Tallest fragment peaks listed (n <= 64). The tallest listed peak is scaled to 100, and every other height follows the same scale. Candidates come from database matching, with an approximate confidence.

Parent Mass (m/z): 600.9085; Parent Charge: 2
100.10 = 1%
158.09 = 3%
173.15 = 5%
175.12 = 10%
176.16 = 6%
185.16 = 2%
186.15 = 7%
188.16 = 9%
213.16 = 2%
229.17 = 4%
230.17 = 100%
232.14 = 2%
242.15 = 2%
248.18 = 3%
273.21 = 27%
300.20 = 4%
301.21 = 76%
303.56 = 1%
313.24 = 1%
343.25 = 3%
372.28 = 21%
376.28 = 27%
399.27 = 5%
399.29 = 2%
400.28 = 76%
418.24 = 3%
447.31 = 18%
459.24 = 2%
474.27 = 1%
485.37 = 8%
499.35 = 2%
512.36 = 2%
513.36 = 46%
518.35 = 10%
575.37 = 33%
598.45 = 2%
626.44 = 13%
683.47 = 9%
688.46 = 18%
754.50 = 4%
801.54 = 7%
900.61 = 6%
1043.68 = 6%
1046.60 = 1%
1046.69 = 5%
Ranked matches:
1) (tmt)-AVIIGAAK(tmt) [99%]
Formula: C50[13C]8H103N11[15N]2O13 | Theoretical neutral mass: 1199.8007 Da | Mass error: +1.4 ppm | Explained intensity: 85% | Backbone bonds with an ion: 7 of 7 | Source protein: Delta CA (EMIHUDRAFT_436031, R1EGY0) | Protein positions: 37-44 | Precursor neutral mass: 1199.802 Da
Annotation:
ion	m/z
y1	376.28
y2	447.31
y3	518.35
y4	575.37
y5	688.46
y6	801.54
y7	900.61
b1	301.21
b2	400.28
b3	513.36
b4	626.44
b5	683.47
b6	754.50
a1	273.21
a2	372.28
a3	485.37
a4	598.45
int. VI-CO	185.16
int. VI	213.16
int. IGA	242.15
cleaved tag	230.17

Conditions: Material from Emiliania huxleyi was analysed. The proteins underwent trypsin digestion. Precursors were fragmented using HCD; instrument: Q Exactive HF.